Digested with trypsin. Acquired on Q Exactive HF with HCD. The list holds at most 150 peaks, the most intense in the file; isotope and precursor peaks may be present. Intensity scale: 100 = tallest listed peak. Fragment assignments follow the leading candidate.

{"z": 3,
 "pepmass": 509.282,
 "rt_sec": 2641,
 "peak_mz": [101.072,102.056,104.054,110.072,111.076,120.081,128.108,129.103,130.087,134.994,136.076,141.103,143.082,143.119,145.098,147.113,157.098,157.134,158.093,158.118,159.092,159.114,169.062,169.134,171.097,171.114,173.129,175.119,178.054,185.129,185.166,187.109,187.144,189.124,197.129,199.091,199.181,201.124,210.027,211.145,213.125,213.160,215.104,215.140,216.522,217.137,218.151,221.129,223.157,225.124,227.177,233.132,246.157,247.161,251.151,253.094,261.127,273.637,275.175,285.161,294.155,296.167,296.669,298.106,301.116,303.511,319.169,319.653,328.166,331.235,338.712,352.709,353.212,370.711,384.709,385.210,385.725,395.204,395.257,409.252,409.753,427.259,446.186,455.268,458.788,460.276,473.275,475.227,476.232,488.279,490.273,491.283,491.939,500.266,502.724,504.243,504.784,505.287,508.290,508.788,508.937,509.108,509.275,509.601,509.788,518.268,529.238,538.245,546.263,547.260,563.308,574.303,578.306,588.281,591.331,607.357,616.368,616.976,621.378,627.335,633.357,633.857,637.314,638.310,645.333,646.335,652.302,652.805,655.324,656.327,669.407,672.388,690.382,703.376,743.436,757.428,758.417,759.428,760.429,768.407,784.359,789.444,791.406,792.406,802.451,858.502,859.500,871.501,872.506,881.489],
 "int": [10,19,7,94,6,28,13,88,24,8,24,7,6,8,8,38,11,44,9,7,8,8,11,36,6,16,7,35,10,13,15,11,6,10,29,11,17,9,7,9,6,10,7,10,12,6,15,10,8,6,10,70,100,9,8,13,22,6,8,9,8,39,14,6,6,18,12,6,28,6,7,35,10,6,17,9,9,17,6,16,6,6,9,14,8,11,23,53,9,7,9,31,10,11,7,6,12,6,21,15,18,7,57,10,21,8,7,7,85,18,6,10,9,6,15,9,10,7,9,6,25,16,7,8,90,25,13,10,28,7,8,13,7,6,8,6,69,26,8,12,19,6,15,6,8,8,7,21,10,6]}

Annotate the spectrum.
imm(M) at 104.054, imm(H) at 110.072, imm(H) isotope at 111.076, int. GV-CO at 129.103, int. VA-CO at 143.119, int. GV at 157.098, y1-NH3 at 158.093, int. VA at 171.114, y1 at 175.119, int. IV-CO at 185.166, int. LT-CO at 187.144, b2-CH4SO at 197.129, int. II-CO at 199.181, int. IV at 213.160, int. LT at 215.140, int. HI-CO at 223.157, int. II at 227.177, a2 at 233.132, y2 at 246.157, y2 isotope at 247.161, int. HI at 251.151, b2 at 261.127, y6²⁺ at 273.637, int. GVH at 294.155, int. AGGD at 301.116, b6²⁺ at 328.166, b7²⁺ at 384.709, b7²⁺ isotope at 385.210, int. TGVH at 395.204, y5 at 475.227, y5 isotope at 476.232, a5 at 490.273, y10²⁺ at 504.784, y10²⁺ isotope at 505.287, p³⁺ at 509.275, b5 at 518.268, y6-NH3 at 529.238, y6 at 546.263, b6-CH4SO at 591.331, y13²⁺ at 633.357, y13²⁺ isotope at 633.857, b6-H2O at 637.314, y7 at 645.333, y7 isotope at 646.335, b6 at 655.324, b6 isotope at 656.327, y8 at 758.417, b7 at 768.407, y9 at 871.501, y9 isotope at 872.506, b8 at 881.489

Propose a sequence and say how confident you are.
M(ox)LTGVHIIVAGGDAR (90%)

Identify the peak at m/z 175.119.
The ion at m/z 175.119 is y1, corresponding to the last residue (R), charge 1+.

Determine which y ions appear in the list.
y1, y2, y5, y6, y7, y8, y9, y10 and y13.